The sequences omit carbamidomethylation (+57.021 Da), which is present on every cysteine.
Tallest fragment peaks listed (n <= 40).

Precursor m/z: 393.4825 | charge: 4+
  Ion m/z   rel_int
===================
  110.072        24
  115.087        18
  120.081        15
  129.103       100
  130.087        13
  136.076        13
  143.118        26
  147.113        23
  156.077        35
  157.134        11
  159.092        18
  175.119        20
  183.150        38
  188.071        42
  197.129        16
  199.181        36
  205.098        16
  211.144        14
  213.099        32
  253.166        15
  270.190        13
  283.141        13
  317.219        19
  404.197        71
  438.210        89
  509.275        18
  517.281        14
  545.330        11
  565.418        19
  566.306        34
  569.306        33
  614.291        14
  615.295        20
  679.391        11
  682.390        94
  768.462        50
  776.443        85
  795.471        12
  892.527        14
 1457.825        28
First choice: IIRPISDPIKPQGH (very strong)
Monoisotopic mass: 1569.8991 Da; Mass error: +1.1 ppm; Share of listed intensity explained: 35%; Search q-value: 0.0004; Protein: dihydroxy-acid dehydratase (SMACR_02039, A0A8S8ZSF6); Taxon: Sordaria macrospora; Specificity: one end was not made by the enzyme
Peaks accounted for: y1 (156.077), y2 (213.099), y4 (438.210), y5 (566.306), y6 (679.391), y7 (776.443), y13 (1457.825), b7 (795.471), b8 (892.527), a2 (199.181), int PQG (283.141), imm H (110.072)

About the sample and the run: Derived from Sordaria macrospora. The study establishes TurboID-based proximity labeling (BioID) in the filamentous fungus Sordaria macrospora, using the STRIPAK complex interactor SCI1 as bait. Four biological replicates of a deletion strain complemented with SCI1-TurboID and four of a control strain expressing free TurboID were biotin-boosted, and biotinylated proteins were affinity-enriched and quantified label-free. Conditions of this sample: material: mycelium; medium: Sordaria Westergaard's medium with 50 nM biotin and 40 mg/L arginine; time: 4 days growth; treatment: biotin boost 10 µM, 30 min; extract: biotin affinity purification (Strep-Tactin). Digestion was done with trypsin. What were the spectra measured on? Q Exactive HF. Peaks come from MaxQuant's processed lists, in which most multiply charged fragments are given as 1+.